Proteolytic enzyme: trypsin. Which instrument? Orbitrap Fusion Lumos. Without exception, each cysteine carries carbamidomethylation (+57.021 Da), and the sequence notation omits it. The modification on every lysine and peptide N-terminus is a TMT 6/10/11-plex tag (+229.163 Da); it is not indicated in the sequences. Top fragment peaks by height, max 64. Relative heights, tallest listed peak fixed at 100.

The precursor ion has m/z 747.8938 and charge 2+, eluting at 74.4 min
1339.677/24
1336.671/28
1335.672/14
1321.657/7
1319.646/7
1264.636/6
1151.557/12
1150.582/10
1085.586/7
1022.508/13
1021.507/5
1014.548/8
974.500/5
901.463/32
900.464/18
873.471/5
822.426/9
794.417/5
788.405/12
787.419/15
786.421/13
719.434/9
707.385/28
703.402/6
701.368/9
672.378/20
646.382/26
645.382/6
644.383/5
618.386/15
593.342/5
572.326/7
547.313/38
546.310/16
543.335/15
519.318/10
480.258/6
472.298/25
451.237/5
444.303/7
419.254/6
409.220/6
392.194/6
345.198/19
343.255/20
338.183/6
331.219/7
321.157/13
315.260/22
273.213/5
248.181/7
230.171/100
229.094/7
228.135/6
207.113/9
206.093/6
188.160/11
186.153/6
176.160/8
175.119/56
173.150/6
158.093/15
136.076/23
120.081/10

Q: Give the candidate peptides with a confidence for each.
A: DLNESVSAFQR
Estimated confidence: 0.99

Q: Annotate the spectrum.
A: 230.171 = tag ion, 175.119 = y_1, 707.385 = y_6, 345.198 = b_1, 158.093 = y_1-NH3, 788.405 = b_5, 1150.582 = y_10, 120.081 = imm F, 701.368 = b_4, 572.326 = b_3, 974.500 = b_7, 794.417 = y_7
Apparently also in the isolation window: LEAENNLAAYR (2+, m/z 746.90): 338.183 = y_2, 409.220 = y_3, 472.298 = b_2, 480.258 = y_4, 543.335 = b_3, 593.342 = y_5, 672.378 = b_4, 786.421 = b_5, 900.464 = b_6, 1021.507 = y_9